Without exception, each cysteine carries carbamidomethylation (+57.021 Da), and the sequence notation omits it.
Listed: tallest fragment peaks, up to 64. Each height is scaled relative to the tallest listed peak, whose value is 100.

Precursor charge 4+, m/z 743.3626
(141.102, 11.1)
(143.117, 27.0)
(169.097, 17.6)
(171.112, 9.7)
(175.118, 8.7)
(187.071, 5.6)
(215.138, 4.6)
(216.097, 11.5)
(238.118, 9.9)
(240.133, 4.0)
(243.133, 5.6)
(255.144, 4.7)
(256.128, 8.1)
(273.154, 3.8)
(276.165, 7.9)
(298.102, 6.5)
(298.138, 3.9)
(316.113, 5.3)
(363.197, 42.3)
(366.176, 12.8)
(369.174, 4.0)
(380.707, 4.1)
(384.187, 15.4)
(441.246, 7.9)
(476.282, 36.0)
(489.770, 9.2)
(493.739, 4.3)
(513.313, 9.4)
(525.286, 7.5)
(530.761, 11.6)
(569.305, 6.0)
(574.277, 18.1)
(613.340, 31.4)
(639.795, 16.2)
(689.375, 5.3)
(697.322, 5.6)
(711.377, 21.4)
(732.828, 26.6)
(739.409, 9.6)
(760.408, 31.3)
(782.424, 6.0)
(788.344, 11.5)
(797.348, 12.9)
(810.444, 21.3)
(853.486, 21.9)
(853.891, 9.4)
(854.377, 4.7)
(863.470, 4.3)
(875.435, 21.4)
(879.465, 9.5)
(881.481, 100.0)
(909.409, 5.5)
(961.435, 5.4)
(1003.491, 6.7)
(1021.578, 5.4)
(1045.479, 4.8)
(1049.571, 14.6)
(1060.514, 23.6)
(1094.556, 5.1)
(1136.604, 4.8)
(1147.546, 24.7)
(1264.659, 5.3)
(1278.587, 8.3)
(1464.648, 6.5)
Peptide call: AVSVRPEAAPASQLEGEMSGQDFHLSTR
Match probability: 0.99
Molecular formula: C125H200N38O44S; Share of listed intensity explained: 91%; Cleavages seen: 22 of 27; From protein: Probable tubulin polyglutamylase TTLL2 (TTLL2, Q9BWV7); Protein positions: 475-502; Taxon: Homo sapiens; Order not fixed by the main ion series: A1-V2, S3-R5, P6-E7, G16-E17
Peak labels: 881.481 = b9, 363.197 = y3, 476.282 = y4, 613.340 = y5, 760.408 = y6, 143.117 = a2, 732.828 = y13++, 1147.546 = y10, 1060.514 = y9, 853.486 = a9, 875.435 = y7, 810.444 = b8, 574.277 = y10++, 169.097 = internal AP, 639.795 = y11++, 384.187 = internal PASQ, 1049.571 = b11, 797.348 = y14++, 530.761 = y9++, 788.344 = y14-H2O++, 216.097 = internal SQ, 141.102 = internal AP-CO, 238.118 = internal PAS-H2O, 171.112 = b2, 739.409 = b7, 853.891 = y15++, 513.313 = b5, 489.770 = b10++, 175.118 = y1, 1278.587 = y11, 256.128 = internal PAS, 276.165 = y2, 441.246 = b9++, 525.286 = b11++, 1003.491 = y8, 1464.648 = y13, 298.102 = internal EGE-H2O, 243.133 = internal LE, 697.322 = y19+++, 187.071 = internal EG, 909.409 = y16-NH3++, 961.435 = y17++, 1021.578 = a11, 316.113 = internal EGE, 689.375 = b14++, 1264.659 = b13, 1136.604 = b12, 1045.479 = y19++, 215.138 = internal LE-CO, 493.739 = y8-NH3++, 863.470 = b9-H2O, 380.707 = y6++, 369.174 = internal PEAA, 240.133 = b3-H2O, 298.138 = internal PEA

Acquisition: Sample source (organism): Homo sapiens. Cleaved with trypsin. These are HCD spectra.